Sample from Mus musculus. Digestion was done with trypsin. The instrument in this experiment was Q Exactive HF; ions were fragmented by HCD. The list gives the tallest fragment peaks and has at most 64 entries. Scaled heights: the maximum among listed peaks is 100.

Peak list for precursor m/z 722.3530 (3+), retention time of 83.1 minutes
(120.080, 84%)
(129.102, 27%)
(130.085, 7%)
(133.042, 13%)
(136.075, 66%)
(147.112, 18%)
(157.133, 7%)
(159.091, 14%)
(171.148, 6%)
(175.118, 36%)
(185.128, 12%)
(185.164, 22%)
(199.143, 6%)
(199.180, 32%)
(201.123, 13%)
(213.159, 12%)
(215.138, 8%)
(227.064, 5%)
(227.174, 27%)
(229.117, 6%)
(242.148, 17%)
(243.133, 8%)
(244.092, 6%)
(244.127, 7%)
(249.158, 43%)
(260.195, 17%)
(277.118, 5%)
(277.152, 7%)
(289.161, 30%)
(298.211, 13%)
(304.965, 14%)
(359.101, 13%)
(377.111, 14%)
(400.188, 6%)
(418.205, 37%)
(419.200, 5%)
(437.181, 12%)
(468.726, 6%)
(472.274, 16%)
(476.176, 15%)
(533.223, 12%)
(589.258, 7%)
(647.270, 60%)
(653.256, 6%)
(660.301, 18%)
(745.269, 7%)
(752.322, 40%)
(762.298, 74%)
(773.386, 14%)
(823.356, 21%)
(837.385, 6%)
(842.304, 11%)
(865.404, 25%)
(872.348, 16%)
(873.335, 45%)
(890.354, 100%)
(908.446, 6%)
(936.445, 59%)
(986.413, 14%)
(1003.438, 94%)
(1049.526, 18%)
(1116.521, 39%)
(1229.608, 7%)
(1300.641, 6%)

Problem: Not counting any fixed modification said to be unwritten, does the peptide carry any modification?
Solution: Yes. Modification entry: carbamidomethylation on C3.

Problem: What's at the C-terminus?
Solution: Arginine, written R.

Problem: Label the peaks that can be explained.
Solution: 890.354 = y7+ | 1003.438 = y8+ | 762.298 = y6+ | 136.075 = Imm-Y | 647.270 = y5+ | 936.445 = b8+ | 873.335 = y7-NH3+ | 249.158 = a2+ | 752.322 = b6+ | 1116.521 = y9+ | 418.205 = y3+ | 175.118 = y1+ | 199.180 = internal-IL-CO | 289.161 = y2+ | 227.174 = internal-IL | 865.404 = b7+ | 185.164 = internal-VL-CO | 1049.526 = b9+ | 242.148 = internal-LQ | 872.348 = y7-H2O+ | 476.176 = internal-C[Carbamidomethyl]SEV | 986.413 = y8-NH3+ | 377.111 = internal-C[Carbamidomethyl]SE | 298.211 = internal-LAI | 133.042 = Imm-C(cam) | 359.101 = internal-C[Carbamidomethyl]SE-H2O | 201.123 = internal-EV-CO | 185.128 = internal-LA | 533.223 = y4+ | 437.181 = b3+ | 213.159 = internal-VL | 157.133 = internal-LA-CO | 745.269 = y6-NH3+ | 1229.608 = y10+ | 277.152 = b2+ | 908.446 = a8+ | 229.117 = internal-EV | 244.092 = internal-QD | 400.188 = y3-H2O+ | 1300.641 = y11+ | 653.256 = b5+

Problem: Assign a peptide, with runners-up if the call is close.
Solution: {"LYC[Carbamidomethyl]SEVLAILLQDNDENR": "99%"}

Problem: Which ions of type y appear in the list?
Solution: y1, y2, y3, y4, y5, y6, y7, y8, y9, y10 and y11.

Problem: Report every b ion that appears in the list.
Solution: b2, b3, b5, b6, b7, b8 and b9.

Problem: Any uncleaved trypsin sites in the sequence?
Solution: None were missed.